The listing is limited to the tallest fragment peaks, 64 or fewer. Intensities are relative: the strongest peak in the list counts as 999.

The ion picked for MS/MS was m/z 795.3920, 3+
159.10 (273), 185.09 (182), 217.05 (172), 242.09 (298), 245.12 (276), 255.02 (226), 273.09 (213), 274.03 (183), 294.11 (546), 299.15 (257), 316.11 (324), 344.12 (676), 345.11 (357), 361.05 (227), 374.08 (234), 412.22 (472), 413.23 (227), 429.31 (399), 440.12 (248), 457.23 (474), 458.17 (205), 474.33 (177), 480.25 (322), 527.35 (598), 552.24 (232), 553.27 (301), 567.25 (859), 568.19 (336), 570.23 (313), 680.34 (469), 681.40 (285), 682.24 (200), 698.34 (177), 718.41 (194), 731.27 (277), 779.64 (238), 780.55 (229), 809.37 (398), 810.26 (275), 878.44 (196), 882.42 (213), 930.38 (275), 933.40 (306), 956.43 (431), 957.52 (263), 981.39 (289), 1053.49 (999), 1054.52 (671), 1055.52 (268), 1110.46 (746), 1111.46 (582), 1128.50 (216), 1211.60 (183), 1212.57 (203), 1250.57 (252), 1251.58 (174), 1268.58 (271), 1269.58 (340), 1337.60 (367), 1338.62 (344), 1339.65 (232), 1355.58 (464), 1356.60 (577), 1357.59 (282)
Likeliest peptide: GTNALLQCEVSGTGPFEISWFK - 99%
Mods: none
Chemical formula: C108H162N26O33S
Calculated mass: 2383.1518 Da
Explained intensity: 56%
Protein: Titin (TTN, Q8WZ42)
Protein positions: 4772-4793
Taxon: Homo sapiens
Neutral mass: 2383.154 Da
What each peak is: 245.12 a3 | 255.02 b3-H2O | 273.09 b3 | 294.11 y2 | 344.12 b4 | 440.12 b5-NH3 | 457.23 b5 | 480.25 y3 | 527.35 y8++ | 552.24 b6-H2O | 553.27 b6-NH3 | 567.25 y4 | 568.19 y4 13C | 570.23 b6 | 680.34 y5 | 698.34 b7 | 809.37 y6 | 930.38 b9 | 956.43 y7 | 957.52 y7 13C | 1053.49 y8 | 1054.52 y8 13C | 1110.46 y9 | 1111.46 y9 13C | 1211.60 y10 | 1250.57 y11-H2O | 1251.58 y11-H2O 13C | 1268.58 y11 | 1355.58 y12

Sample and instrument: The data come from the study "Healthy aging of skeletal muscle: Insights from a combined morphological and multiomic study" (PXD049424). Sample: Homo sapiens. Sample details: material: skeletal muscle biopsy; clinical group: healthy (no neuromuscular disorder); extract: whole tissue protein lysate, tryptic digest. The protease here was trypsin. Acquisition: HCD on Orbitrap Fusion Lumos. MS2 resolution: low (0.5 m/z tolerance).